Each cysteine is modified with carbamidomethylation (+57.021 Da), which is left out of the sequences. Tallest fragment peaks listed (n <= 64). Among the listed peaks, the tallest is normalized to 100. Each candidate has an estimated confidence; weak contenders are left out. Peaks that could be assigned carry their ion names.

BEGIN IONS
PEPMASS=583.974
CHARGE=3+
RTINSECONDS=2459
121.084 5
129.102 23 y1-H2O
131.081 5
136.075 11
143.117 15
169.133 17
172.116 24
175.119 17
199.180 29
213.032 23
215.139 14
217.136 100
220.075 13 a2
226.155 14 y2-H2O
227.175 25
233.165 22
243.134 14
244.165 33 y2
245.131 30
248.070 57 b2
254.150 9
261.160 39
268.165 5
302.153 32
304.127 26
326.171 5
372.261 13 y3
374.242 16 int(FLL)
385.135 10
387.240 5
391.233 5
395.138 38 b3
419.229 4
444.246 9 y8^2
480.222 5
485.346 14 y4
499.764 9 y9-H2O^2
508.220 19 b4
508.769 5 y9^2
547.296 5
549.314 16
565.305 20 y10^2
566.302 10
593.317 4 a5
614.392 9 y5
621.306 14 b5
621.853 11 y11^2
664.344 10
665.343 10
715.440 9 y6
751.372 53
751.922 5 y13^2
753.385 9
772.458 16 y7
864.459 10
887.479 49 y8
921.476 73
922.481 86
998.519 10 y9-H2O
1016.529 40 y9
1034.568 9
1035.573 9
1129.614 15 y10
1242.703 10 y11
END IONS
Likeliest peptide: SCFLLLEN(deam)GTELKPK - high
PTMs: deamidation on N8
Molecular formula: C78H128N18O25S
Calculated monoisotopic mass: 1748.9019 Da
Share of listed intensity explained: 37%
Protein: Aminopeptidase (NEZAVI_LOCUS7688, A0A9P0MPH8)
Protein positions: 148-162
Neutral mass: 1748.900 Da
Order not shown by the fragments: S1-C2, P14-K15

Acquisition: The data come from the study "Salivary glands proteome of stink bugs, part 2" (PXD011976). The sample is from Nezara viridula. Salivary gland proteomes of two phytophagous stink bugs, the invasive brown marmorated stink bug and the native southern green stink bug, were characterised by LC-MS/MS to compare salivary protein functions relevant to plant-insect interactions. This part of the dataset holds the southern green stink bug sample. Conditions of this sample: material: salivary glands; sex and stage: mature female; extract: soluble protein extract, trypsin digest. Digestion was done with trypsin. The spectra were recorded on Q Exactive Plus.